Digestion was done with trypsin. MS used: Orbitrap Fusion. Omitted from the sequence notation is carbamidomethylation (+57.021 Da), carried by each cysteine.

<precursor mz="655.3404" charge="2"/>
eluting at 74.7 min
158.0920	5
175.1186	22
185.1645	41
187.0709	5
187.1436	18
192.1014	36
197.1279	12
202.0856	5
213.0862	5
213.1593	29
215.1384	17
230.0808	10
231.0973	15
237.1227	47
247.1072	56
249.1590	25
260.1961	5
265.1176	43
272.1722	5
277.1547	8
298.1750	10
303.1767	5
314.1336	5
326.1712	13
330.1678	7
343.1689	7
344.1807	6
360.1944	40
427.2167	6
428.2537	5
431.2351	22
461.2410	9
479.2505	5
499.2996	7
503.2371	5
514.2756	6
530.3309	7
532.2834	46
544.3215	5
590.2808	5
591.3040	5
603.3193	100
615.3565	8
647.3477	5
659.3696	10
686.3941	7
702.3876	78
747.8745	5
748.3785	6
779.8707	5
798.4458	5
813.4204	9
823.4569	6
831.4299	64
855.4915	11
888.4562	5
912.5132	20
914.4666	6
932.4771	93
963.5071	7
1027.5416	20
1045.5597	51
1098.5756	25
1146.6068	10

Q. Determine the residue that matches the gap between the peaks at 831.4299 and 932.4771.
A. The residue mass of threonine (T) is 101.0477, which matches the gap of 101.0472.

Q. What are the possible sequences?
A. YTLTEVATAGGAR - confident, 99%

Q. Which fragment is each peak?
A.
- 158.0920: y1-NH3
- 175.1186: y1
- 187.1436: int(TL-CO)
- 197.1279: int(TL-H2O)
- 213.0862: int(TE-H2O)
- 215.1384: int(TL)
- 231.0973: int(TE)
- 237.1227: a2
- 247.1072: b2-H2O
- 265.1176: b2
- 303.1767: y3
- 326.1712: int(LTE-H2O)
- 330.1678: int(TEV)
- 343.1689: y4-NH3
- 344.1807: int(LTE)
- 360.1944: y4
- 431.2351: y5
- 461.2410: b4-H2O
- 479.2505: b4
- 514.2756: y6-H2O
- 532.2834: y6
- 590.2808: b5-H2O
- 603.3193: y7
- 702.3876: y8
- 813.4204: y9-H2O
- 831.4299: y9
- 914.4666: y10-H2O
- 932.4771: y10
- 1027.5416: y11-H2O
- 1045.5597: y11
- 1146.6068: y12

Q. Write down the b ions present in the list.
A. b2 and b4.

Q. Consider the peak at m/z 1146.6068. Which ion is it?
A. That peak, m/z 1146.6068, is y12: the last 12 residues (TLTEVATAGGAR), charge 1+.